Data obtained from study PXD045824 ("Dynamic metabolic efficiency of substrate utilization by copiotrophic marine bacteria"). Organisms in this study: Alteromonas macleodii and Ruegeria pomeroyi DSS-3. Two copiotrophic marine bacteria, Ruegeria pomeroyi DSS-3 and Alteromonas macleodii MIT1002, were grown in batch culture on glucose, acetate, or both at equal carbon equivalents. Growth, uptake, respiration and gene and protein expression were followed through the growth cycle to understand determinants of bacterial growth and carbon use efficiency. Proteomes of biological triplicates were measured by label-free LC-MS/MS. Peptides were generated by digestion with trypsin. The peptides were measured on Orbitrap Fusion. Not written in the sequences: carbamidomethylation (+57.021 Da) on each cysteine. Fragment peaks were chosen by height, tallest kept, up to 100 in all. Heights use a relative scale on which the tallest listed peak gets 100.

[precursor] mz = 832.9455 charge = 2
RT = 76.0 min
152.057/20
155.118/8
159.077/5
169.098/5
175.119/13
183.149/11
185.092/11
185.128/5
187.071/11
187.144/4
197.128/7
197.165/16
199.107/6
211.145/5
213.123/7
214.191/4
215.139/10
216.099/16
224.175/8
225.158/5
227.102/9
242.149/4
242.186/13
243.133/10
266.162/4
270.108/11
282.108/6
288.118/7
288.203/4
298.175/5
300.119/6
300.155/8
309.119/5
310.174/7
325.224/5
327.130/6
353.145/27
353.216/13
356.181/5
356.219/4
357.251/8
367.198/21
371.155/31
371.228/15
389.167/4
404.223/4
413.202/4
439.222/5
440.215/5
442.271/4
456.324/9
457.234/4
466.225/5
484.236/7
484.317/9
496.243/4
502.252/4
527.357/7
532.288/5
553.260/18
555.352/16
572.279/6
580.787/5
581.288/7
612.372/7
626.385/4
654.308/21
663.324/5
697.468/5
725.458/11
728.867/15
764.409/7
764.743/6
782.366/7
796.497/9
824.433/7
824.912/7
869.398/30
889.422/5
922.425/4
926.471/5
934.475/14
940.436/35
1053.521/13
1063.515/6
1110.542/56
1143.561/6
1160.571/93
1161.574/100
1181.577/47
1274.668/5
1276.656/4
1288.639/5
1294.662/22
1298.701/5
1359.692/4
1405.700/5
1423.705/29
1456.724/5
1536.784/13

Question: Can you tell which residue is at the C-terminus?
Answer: K (lysine).

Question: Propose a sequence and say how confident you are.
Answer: KLELAGLASQTGEGYK
Est. probability: 99%
Other candidates: none close

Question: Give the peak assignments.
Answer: a(2) at 214.191, b(2)-H2O at 224.175, b(2)-NH3 at 225.158, int(LAG) at 242.149, b(2) at 242.186, y(2) at 310.174, b(3)-H2O at 353.216, int(LEL) at 356.219, y(3) at 367.198, b(3) at 371.228, b(9)^2 at 442.271, b(4) at 484.317, y(4) at 496.243, a(5) at 527.357, y(5) at 553.260, b(5) at 555.352, b(6) at 612.372, y(6) at 654.308, b(7) at 725.458, y(7) at 782.366, b(8) at 796.497, p-NH3^2 at 824.433, y(8) at 869.398, y(9)-H2O at 922.425, y(9) at 940.436, y(10) at 1053.521, y(11) at 1110.542, y(12) at 1181.577, y(13)-H2O at 1276.656, y(13) at 1294.662, b(13) at 1298.701, y(14)-H2O at 1405.700, y(14) at 1423.705, y(15) at 1536.784
Likely co-fragmented peptide: ADTTLPETGLMQTQR (2+), giving y(1) at 175.119, b(2) at 187.071, b(3) at 288.118, b(4) at 389.167, y(3) at 404.223, b(5) at 502.252, y(5) at 663.324, y(8) at 934.475, y(9) at 1063.515, y(10) at 1160.571